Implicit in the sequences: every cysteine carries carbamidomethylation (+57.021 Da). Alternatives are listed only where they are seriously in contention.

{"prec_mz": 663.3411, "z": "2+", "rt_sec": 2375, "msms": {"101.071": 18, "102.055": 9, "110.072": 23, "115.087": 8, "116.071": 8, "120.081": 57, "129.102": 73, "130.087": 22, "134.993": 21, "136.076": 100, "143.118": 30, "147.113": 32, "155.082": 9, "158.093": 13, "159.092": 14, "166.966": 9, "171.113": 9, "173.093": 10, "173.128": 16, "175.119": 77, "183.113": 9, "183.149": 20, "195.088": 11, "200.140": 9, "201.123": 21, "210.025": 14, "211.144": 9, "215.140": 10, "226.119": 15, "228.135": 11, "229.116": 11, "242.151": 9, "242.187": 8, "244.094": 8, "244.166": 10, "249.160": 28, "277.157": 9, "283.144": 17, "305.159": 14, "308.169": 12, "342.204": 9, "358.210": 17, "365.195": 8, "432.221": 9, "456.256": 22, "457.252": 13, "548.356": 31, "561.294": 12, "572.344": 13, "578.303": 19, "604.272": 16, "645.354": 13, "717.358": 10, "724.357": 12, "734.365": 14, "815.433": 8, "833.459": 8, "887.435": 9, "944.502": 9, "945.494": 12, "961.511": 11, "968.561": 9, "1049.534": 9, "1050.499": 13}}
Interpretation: LYSFGGELTPNK - 0.90
Modifications: none
Elemental formula: C61H92N14O19
Calculated monoisotopic mass: 1324.6663 Da
Error: +1.0 ppm
Cleavages seen: 5 of 11
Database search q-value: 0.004
Observed mass: 1324.668 Da
Fragment annotation: 102.055: imm(E) | 120.081: imm(F) | 129.102: y1-18 | 130.087: y1-17 | 136.076: imm(Y) | 147.113: y1 | 244.094: int. GGE | 249.160: a2 | 277.157: b2 | 358.210: y3 | 572.344: y5 | 815.433: y8 | 1049.534: y10

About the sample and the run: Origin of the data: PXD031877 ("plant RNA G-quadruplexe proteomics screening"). Organism(s): Arabidopsis thaliana. Experimental condition: material: 7-day-old seedling lysate. Protein cleavage by trypsin. MS/MS acquired on Q Exactive HF-X.